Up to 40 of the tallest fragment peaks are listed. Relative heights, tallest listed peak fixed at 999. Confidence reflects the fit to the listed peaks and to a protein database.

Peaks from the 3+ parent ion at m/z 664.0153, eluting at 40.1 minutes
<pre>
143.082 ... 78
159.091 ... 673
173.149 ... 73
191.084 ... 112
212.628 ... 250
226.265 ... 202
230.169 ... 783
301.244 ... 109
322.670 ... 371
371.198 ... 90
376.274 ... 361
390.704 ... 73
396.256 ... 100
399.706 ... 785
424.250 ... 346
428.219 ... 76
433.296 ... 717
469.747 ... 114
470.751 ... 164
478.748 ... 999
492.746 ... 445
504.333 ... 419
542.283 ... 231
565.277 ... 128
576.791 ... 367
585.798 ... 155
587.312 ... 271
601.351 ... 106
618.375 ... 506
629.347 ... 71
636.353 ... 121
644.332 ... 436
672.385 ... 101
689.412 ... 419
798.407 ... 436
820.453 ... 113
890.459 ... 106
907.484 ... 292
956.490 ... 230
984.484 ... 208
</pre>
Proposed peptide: (+229.16)-H(+57.02)YGPGWVSMANAGK(+229.16) (probable, 90%)
Modifications: a TMT 6/10/11-plex tag on the N-terminus, carbamidomethylation on H1 and a TMT 6/10/11-plex tag on K14
Chemical formula: C84[13C]8H138N22[15N]2O23S
Cleavages seen: 13 of 13
Species: Homo sapiens
Fragment matches:
ion	m/z
y1	376.274
y2	433.296
y3	504.333
y4	618.375
y5	689.412
y6	820.453
y7	907.484
b1	424.250
b1++	212.628
b2	587.312
b3	644.332
b3++	322.670
b4++	371.198
b5	798.407
b5++	399.706
b6	984.484
b6++	492.746
b7++	542.283
b8++	585.798
y4-NH3	601.351
y5-NH3	672.385
y7-NH3	890.459
b5-H2O++	390.704
b8-H2O++	576.791
a1	396.256
a6	956.490
W immonium	159.091
cleaved tag	230.169

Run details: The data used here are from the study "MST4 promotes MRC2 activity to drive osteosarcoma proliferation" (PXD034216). Sample source (organism): Homo sapiens. Protease used: trypsin. Setup: Orbitrap Fusion, HCD.